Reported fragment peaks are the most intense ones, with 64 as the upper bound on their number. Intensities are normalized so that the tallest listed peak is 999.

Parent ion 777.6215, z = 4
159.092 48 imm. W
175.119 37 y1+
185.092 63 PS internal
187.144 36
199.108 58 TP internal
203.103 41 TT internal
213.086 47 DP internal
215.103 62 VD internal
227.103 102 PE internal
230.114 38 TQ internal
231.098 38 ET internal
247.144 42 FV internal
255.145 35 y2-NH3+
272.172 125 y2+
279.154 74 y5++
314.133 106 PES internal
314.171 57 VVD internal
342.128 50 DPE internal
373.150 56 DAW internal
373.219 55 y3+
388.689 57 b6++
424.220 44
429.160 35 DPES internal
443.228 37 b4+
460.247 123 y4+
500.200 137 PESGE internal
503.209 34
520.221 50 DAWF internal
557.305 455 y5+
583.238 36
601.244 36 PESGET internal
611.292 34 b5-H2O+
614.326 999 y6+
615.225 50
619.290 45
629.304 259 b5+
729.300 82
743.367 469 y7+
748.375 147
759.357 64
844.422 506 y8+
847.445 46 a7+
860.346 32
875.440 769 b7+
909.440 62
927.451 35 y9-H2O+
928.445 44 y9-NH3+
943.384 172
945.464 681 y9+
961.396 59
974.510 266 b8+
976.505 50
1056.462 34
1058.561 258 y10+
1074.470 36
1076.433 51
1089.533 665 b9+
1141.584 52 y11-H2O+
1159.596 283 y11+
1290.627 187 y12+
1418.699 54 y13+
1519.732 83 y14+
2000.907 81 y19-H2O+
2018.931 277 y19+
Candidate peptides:
  KQDAWFVVDPESGETQMTLTTEGPSTPR 99%
Mods: none
Elemental formula: C134H207N35O48S
Bond coverage: 20 of 27
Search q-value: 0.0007
From protein: Serine/threonine-protein kinase/endoribonuclease IRE2 (ERN2, Q76MJ5)
Residues: 129-156
Taxon: Homo sapiens
Measured neutral mass: 3106.457 Da
Stretches of unproven order: K1-A4, P10-E14

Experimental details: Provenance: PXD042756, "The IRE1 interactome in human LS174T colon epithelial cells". Sample organism: Homo sapiens. Experimental condition: strain: LS174T; material: colon epithelial cell line. Digest: trypsin. The spectra were recorded on Q Exactive. Fragment peaks have been charge-reduced to 1+ wherever their charge could be determined.